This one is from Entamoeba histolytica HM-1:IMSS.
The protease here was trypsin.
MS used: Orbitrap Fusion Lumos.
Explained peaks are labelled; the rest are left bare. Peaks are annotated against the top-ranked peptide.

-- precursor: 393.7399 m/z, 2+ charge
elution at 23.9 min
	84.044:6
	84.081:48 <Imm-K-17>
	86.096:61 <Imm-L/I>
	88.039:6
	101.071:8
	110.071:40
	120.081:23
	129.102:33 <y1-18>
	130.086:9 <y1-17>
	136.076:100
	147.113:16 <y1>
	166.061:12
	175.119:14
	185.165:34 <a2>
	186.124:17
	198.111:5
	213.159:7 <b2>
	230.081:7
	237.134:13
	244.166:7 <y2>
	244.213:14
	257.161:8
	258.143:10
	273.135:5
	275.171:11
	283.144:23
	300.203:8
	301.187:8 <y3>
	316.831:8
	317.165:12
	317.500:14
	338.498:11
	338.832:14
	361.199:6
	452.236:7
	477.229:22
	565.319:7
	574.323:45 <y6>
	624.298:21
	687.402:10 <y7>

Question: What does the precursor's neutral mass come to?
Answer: Result 785.465 Da; calc: (m/z − 1.00728) × 2.

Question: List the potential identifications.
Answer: VITTAGPK (almost certain, 99%)